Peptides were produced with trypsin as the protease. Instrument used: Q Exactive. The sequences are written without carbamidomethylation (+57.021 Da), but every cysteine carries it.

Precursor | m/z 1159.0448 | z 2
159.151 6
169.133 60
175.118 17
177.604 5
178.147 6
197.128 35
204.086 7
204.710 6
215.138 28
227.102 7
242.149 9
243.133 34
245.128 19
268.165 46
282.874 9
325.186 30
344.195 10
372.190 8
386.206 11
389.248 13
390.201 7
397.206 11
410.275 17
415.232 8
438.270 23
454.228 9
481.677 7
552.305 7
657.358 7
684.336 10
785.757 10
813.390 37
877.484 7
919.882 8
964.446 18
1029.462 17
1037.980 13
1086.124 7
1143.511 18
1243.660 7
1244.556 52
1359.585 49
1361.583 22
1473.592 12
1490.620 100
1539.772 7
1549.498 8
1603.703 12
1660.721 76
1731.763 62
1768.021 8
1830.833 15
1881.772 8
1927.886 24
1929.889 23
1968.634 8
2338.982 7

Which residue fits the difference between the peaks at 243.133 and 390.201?
Gap of 147.068 observed, consistent with residue mass 147.068 for phenylalanine (F).

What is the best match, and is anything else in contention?
EIFPVAGIMDTNTDTCYTIR (confidence 99%)

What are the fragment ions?
y12 1490.62
y14 1660.72
y15 1731.76
internal PV-CO 169.13
y10 1244.56
y11 1359.59
internal PVA 268.17
y6 813.39
internal PV 197.13
b2 243.13
internal PVAG 325.19
a2 215.14
y17 1927.89
internal PVAGI 438.27
internal FP 245.13
y9 1143.51
y17^2 964.45
y1 175.12
y8 1029.46
y16 1830.83
y3 389.25
y18^2 1037.98
y13 1603.70
y12-NH3 1473.59
internal FPV 344.20
internal AGI 242.15
b3-H2O 372.19
internal FPVA 415.23
b3 390.20
b6 657.36

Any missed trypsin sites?
None were missed.